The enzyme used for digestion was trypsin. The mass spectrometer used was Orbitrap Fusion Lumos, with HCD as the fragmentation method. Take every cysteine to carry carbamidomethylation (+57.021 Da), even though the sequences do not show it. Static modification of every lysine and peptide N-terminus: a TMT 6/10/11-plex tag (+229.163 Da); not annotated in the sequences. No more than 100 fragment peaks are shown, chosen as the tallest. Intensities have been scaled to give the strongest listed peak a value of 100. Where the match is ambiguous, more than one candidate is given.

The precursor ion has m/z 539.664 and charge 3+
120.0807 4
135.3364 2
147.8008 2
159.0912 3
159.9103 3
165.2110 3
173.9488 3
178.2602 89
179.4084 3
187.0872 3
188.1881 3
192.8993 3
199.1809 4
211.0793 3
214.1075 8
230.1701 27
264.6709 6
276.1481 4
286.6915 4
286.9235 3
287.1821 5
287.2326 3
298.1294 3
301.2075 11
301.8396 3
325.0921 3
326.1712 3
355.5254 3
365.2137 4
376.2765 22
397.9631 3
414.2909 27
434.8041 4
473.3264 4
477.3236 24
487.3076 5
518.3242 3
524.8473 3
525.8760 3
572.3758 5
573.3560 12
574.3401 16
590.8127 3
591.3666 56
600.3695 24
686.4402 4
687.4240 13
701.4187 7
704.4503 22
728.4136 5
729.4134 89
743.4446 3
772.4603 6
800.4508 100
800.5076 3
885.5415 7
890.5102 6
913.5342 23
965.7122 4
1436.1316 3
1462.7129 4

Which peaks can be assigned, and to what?
376.28 = y1 +K, 477.32 = y2 +T, 591.37 = y3 +N, 704.45 = y4 +L, 301.21 = b1 +A, 414.29 = b2 +L, 600.37 = b3 +W, 729.41 = b4 +E, 800.45 = b5 +A, 913.53 = b6 +L, 573.36 = y3-H2O, 574.34 = y3-NH3, 287.18 = y3-H2O++, 686.44 = y4-H2O, 687.42 = y4-NH3, 800.51 = y5-NH3, 572.38 = a3, 701.42 = a4, 772.46 = a5, 885.54 = a6, 159.09 = immonium W, 230.17 = tag ion

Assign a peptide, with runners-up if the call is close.
ALWEALLNTK (99%)

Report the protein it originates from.
Sec1 family domain containing 2 (Scfd2, A0A8C2M026), residues 342 to 351; it is shared, with other genes numbering 1.

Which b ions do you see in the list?
b1, b2, b3, b4, b5 and b6.

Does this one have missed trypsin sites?
None.